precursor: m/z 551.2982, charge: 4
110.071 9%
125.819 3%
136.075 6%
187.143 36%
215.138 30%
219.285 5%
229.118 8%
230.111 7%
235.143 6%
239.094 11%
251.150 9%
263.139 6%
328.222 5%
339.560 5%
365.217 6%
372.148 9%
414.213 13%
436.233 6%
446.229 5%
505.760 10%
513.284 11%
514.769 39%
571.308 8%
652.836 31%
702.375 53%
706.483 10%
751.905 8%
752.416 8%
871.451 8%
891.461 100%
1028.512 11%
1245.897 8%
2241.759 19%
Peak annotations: {"y3": 436.233, "y8": 891.461, "y9": 1028.512, "y9^2+": 514.769, "y11^2+": 652.836, "y12^2+": 702.375, "y13^2+": 751.905, "b2": 215.138, "b3": 328.222, "b5": 571.308, "y9-H2O^2+": 505.760, "y15-NH3^2+": 871.451, "a2": 187.143, "internal ID": 229.118, "internal VY-CO": 235.143, "internal IH": 251.150, "internal VY": 263.139, "internal DQQ": 372.148, "internal YIH": 414.213, "imm. H": 110.071, "imm. Y": 136.075}
Possible sequences:
1. TLIDQQVVYIHPSSALFNR via the M+1 peak: fairly high
Molecular formula: C100H157N27O29
Matched intensity: 80%
Cleavages seen: 9 of 18
Protein match: ATP-dependent RNA helicase DHX8 (DHX8, Q14562)
Residues: 1126-1144

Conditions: The sample was prepared from Homo sapiens. The digest was prepared with trypsin. The method of fragmentation was HCD.